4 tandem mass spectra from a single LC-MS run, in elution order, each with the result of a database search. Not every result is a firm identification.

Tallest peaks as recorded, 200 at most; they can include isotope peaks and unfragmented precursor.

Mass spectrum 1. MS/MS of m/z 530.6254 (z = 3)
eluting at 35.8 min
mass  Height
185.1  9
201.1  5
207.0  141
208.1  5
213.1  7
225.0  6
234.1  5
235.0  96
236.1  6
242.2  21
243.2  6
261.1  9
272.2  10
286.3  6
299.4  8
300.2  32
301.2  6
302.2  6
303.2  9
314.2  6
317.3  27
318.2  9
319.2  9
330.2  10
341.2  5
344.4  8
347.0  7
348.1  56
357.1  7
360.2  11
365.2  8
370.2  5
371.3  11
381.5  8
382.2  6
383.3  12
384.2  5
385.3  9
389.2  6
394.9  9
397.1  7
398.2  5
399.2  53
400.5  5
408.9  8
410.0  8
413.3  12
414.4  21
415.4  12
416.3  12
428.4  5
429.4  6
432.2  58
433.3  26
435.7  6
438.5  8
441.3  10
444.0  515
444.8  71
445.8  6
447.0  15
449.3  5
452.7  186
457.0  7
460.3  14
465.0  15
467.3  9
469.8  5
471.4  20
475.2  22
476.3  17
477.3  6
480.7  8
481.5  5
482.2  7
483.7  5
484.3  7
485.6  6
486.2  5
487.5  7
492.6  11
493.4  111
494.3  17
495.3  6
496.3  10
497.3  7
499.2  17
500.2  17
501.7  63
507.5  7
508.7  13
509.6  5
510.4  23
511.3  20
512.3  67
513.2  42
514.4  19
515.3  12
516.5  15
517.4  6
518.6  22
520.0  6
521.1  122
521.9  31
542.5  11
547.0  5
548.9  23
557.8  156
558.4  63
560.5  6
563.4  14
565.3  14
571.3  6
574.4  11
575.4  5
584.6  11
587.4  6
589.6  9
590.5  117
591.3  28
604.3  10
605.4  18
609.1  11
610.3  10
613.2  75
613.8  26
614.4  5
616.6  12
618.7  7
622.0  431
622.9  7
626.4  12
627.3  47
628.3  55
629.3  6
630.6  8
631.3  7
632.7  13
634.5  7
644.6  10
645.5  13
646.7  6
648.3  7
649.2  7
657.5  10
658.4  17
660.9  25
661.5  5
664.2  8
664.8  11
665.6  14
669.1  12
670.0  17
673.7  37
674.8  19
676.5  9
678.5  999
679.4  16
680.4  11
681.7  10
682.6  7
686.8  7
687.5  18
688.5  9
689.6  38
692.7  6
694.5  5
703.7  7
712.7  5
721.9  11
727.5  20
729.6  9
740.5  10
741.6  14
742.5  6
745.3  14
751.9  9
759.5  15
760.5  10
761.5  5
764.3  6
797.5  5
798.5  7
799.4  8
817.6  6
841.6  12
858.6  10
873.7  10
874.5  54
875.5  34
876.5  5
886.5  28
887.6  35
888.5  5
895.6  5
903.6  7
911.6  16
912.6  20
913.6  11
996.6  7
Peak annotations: 475.2 y4, 493.4 y10^2+, 557.8 y11^2+, 622.0 y12^2+, 678.5 y13^2+, 235.0 b2, 348.1 b3, 207.0 a2, 452.7 b9^2+ or y13^3+
Ranked matches:
  SFLQEGAAVIVN(deam)GRK (confidence 0.98)
Organism: Bacillus subtilis

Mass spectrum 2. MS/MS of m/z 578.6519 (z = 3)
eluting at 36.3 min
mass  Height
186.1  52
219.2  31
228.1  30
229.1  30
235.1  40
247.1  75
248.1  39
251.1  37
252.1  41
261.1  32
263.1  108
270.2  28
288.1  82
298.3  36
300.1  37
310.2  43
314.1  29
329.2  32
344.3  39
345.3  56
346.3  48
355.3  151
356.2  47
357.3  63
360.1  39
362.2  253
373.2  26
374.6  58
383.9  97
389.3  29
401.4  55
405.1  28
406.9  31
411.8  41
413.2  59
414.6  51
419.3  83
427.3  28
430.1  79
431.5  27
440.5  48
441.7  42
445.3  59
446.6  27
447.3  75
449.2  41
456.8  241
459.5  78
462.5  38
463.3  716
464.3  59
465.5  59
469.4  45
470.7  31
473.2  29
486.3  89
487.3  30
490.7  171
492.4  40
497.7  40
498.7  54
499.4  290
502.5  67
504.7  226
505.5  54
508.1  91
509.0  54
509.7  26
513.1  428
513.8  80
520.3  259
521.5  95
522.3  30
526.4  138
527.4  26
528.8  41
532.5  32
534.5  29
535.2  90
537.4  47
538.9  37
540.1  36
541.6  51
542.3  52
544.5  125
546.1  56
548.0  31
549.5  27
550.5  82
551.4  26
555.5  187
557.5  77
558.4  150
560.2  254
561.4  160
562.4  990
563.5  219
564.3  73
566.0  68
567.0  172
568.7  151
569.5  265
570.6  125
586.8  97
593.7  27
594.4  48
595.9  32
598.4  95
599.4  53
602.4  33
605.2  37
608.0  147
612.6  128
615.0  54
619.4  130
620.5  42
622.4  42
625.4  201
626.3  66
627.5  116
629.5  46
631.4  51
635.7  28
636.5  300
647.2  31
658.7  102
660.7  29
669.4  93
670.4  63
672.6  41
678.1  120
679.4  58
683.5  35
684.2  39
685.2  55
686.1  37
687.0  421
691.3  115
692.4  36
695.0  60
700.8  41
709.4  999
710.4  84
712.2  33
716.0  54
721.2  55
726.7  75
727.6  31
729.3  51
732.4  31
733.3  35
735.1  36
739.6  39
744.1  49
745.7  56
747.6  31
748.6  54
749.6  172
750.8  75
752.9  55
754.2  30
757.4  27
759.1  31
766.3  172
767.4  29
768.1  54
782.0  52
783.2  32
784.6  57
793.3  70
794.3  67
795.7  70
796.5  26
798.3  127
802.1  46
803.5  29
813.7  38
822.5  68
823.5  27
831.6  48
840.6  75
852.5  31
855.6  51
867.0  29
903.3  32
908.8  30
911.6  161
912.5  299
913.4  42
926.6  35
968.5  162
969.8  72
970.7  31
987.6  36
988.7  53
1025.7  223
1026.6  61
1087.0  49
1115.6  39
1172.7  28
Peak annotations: 362.2 y3, 463.3 y4, 562.4 y5, 709.4 y6, 355.3 y6^2+, 822.5 y7, 555.5 y10^2+, 526.4 b4, 625.4 b5, 912.5 b8, 456.8 b8^2+, 1025.7 b9, 513.1 b9^2+, 1172.7 b10, 586.8 b10^2+, 636.5 b11^2+, 687.0 b12^2+, 627.5 b11-18^2+, 678.1 b12-18^2+, 464.3 y4 isotope, 527.4 b4 isotope, 563.5 y5 isotope, 626.3 b5 isotope, 710.4 y6 isotope, 823.5 y7 isotope, 913.4 b8 isotope, 1026.6 b9 isotope
Ranked matches:
  K(cam)VQLVGDDLFVTNTK (confidence 0.65)

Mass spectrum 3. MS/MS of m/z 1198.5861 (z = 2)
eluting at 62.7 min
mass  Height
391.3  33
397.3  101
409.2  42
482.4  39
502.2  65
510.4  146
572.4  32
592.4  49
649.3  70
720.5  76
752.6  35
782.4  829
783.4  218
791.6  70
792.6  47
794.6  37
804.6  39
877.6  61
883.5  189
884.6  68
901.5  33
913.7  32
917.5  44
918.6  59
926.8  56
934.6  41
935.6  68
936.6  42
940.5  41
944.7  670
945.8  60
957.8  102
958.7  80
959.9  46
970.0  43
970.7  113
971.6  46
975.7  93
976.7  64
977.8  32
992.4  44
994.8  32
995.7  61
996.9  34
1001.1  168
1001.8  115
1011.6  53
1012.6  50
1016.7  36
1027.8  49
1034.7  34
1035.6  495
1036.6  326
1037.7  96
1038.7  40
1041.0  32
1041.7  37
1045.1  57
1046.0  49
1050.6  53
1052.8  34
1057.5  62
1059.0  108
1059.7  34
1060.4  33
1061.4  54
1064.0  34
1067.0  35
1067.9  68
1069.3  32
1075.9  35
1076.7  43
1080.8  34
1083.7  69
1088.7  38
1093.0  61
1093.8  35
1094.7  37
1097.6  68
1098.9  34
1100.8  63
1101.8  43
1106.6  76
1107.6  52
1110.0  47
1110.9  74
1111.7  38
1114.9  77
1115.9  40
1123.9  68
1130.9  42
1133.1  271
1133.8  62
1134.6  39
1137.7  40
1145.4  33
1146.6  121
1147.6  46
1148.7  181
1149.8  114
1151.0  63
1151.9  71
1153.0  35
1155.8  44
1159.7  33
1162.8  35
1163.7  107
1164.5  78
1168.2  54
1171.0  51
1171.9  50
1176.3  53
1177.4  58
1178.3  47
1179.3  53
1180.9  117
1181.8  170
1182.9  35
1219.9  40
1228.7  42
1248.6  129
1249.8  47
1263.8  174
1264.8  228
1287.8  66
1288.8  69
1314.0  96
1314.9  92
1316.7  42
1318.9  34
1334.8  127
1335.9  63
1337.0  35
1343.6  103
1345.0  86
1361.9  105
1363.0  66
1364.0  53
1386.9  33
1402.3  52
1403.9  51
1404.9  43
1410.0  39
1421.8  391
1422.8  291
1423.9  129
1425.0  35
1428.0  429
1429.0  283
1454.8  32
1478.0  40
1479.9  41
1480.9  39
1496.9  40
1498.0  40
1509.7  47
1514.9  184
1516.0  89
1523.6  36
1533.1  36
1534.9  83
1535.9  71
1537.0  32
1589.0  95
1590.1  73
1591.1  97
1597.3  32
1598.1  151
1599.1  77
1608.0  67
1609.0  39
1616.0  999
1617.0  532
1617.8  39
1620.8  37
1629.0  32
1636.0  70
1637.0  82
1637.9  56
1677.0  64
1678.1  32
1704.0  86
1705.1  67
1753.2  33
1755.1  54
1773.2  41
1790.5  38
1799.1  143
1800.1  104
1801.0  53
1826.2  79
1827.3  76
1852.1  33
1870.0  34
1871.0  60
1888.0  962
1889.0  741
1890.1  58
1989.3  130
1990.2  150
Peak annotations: 592.4 y4, 720.5 y5, 791.6 y6, 1035.6 y8, 1148.7 y9, 1263.8 y10, 1334.8 y11, 1421.8 y12, 1534.9 y13, 1636.0 y14, 1799.1 y15, 975.7 b9, 1361.9 b13, 1677.0 b16, 976.7 b9 isotope, 1036.6 y8 isotope, 1149.8 y9 isotope, 1335.9 y11 isotope, 1363.0 b13 isotope, 1422.8 y12 isotope, 1535.9 y13 isotope, 1637.0 y14 isotope, 1678.1 b16 isotope, 1800.1 y15 isotope
Ranked matches:
  LGDVNVYTISADLPFAQARWC(cam) (confidence 0.99)
Organism: Bacillus subtilis

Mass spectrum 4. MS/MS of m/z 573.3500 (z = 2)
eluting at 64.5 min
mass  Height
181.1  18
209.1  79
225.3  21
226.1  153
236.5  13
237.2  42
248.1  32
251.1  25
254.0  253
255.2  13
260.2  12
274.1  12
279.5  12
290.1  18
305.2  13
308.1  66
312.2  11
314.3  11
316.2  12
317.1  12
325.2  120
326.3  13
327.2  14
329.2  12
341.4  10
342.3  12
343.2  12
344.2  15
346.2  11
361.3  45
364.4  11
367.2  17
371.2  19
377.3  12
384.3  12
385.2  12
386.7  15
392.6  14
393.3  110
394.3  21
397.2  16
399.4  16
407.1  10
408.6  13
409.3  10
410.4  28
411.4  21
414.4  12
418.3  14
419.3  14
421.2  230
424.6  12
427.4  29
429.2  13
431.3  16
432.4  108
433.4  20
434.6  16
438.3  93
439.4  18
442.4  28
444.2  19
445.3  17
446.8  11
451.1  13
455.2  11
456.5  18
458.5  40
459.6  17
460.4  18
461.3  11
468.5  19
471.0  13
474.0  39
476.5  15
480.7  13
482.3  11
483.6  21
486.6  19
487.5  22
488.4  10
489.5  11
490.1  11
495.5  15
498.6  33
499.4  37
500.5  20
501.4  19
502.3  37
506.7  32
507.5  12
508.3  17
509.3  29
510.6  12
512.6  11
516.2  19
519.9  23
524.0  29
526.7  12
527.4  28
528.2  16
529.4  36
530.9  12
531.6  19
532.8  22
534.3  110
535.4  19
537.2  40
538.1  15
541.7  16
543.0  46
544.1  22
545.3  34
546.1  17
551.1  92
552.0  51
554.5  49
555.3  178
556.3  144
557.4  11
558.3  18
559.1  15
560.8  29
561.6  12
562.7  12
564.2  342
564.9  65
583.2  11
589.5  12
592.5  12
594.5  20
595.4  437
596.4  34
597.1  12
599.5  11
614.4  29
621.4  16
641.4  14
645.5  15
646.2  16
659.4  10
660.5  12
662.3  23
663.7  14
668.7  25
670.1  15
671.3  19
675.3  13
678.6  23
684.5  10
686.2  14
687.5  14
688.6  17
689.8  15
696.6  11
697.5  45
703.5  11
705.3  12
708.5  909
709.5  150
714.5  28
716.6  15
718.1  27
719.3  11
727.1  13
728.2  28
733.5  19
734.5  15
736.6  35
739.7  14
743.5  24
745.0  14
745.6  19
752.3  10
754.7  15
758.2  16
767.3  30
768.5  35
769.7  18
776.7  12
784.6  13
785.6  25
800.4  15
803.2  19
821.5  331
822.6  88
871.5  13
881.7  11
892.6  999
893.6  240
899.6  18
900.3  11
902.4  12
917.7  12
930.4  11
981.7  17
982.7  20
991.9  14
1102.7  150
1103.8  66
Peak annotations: 248.1 y2, 361.3 y3, 432.4 y4, 595.4 y5, 708.5 y6, 821.5 y7, 892.6 y8, 254.0 b2, 325.2 b3, 438.3 b4, 714.5 b6, 237.2 b2-17, 308.1 b3-17, 421.2 b4-17, 534.3 b5-17, 697.5 b6-17, 768.5 b7-17, 226.1 a2, 410.4 a4, 564.2 prec-18^2+, 433.4 y4 isotope, 439.4 b4 isotope, 535.4 b5-17 isotope, 596.4 y5 isotope, 709.5 y6 isotope, 769.7 b7-17 isotope, 822.6 y7 isotope, 893.6 y8 isotope
Ranked matches:
  (+26)-QVAILYALTK (confidence 0.50)

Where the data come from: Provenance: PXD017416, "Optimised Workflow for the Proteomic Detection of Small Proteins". Taxon: Bacillus subtilis subsp. subtilis str. 168. Sample conditions: strain: 168 trp+; material: cells (intracellular proteins); extract: Lys-C digest; method: LTQ Orbitrap Elite, CID. For these spectra the fragmentation method was CID. Fragment tolerance: 0.5 m/z.